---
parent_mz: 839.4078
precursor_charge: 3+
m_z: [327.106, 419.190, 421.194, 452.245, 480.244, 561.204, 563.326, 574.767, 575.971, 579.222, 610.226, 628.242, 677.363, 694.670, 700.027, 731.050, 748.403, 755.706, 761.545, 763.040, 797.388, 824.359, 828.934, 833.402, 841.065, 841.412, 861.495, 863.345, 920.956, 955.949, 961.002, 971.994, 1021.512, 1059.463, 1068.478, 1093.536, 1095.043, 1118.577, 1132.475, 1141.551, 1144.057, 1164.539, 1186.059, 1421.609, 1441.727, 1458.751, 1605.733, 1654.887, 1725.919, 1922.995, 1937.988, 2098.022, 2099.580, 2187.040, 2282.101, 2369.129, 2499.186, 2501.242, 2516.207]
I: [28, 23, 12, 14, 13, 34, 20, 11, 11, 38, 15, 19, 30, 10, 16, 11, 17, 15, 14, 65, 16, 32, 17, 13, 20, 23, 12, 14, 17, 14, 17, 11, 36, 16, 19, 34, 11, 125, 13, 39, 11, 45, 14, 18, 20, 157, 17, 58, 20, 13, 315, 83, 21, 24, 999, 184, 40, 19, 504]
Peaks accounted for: 419.190 b4, 480.244 int. PDAPV, 561.204 b5-H2O, 563.326 y4, 579.222 b5, 628.242 int. PSC(cam)PDA, 677.363 y5, 748.403 y6, 833.402 p-H2O(3+), 861.495 y7, 920.956 y16(2+), 961.002 y17-NH3(2+), 1021.512 y8, 1118.577 y9, 1141.551 y20(2+), 1441.727 y12-NH3, 1458.751 y12, 1654.887 y14, 1725.919 y15, 1937.988 y17, 2098.022 y18, 2282.101 y20, 2369.129 y21, 2516.207 p
Putative IDs:
1. FSPSC(cam)PDAPVPKDPC(cam)IANPYRK (0.99)
Modifications: carbamidomethylation on C5 and carbamidomethylation on C15
Formula: C111H170N30O33S2
Theoretical neutral mass: 2515.1988 Da
Backbone bonds with an ion: 14 of 21
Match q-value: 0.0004
Protein: Mucin-2 (Muc5b, E9Q5I3)
Location: 1063-1084
Residues the ladder does not order: P3-S4, P9-V10, P11-D13, P19-K22

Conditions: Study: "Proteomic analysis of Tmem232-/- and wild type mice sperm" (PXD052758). Material from Mus musculus was analysed. Digestion was done with trypsin. The mass spectrometer used for acquisition was timsTOF Pro. Note that fragments of known charge are reported as if singly charged.